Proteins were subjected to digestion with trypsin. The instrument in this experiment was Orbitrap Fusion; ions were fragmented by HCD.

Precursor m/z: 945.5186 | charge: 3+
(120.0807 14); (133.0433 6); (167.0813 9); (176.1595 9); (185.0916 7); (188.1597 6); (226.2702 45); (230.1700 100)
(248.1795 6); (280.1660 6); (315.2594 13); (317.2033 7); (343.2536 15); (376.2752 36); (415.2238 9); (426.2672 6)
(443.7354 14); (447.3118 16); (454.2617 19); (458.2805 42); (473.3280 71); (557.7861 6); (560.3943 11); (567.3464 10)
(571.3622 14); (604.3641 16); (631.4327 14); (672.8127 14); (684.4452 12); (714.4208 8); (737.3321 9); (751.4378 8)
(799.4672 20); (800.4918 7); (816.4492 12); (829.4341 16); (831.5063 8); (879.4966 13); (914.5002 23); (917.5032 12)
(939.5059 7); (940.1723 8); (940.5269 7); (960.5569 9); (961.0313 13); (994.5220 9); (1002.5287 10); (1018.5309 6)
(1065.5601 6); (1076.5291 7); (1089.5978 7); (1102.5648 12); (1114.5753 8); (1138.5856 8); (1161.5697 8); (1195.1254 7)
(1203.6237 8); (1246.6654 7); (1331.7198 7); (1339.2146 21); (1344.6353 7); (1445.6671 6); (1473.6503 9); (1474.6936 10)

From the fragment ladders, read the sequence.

From precursor m/z 945.5186 and charge 3+, the neutral mass comes to 2833.534 Da.

y ladder from the C-terminus, baseline water + proton = 19.018:
y1 376.2752: +357.2574 = K(+229.16)
y2 447.3118: +71.0366 = A
y3 560.3943: +113.0825 = L/I
y4 631.4327: +71.0384 = A
y6 831.5063: +200.0736 = maybe A + E; order not shown
y7 960.5569: +129.0506 = E
y8 1089.5978: +129.0409 = E
y9 1203.6237: +114.0259 = N
From the last y ion to the intact peptide (MH+): 1630.92 = a gap of unknown composition

We read the b series from the N-terminus, starting from a proton (1.007):
b1 343.2536: +342.2463 = L/I with the terminal +229.16
b2 458.2805: +115.0269 = D
b3 571.3622: +113.0817 = L/I
b4 684.4452: +113.0830 = L/I
b5 799.4672: +115.0220 = D
b6 914.5002: +115.0330 = D
b8 1161.5697: +247.0695 = maybe C(+57.02) + S; order not shown

Across the two ladders, b 1161.5697 to the complement of y 1203.6237: 470.36 = maybe K(+229.16) + L/I; order not shown

Putting the steps together: [+229.1629]-LDLLDD<gap 247.0695><gap 470.36>NEE<gap 200.0736>ALAK[+229.1629]. This is not a full sequence. L stands for leucine or isoleucine, which have the same mass.

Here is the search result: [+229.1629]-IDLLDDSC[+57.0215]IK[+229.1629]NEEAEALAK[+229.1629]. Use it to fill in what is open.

247.0695 Da is SC[+57.0215], whose residues add up to 247.063.
470.36 Da is IK[+229.1629], whose residues add up to 470.342.
200.0736 Da is AE, whose residues add up to 200.080.
Its calculated mass is 2833.535 Da, and the precursor gives 2833.534.

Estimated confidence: 0.99
Peak assignments: 230.1700 intact tag; 458.2805 b2+; 376.2752 y1+; 914.5002 b6+; 799.4672 b5+; 447.3118 y2+; 343.2536 b1+; 631.4327 y4+; 571.3622 b3+; 315.2594 a1+; 961.0313 y13++; 816.4492 b10++; 684.4452 b4+; 917.5032 y12++; 1102.5648 b15++; 560.3943 y3+; 1002.5287 b13++; 960.5569 y7+; 1161.5697 b8+; 1203.6237 y9+; 831.5063 y6+; 1246.6654 y18++; 939.5059 prec-H2O+++; 1089.5978 y8+; 1018.5309 y14++; 133.0433 immonium C(cam)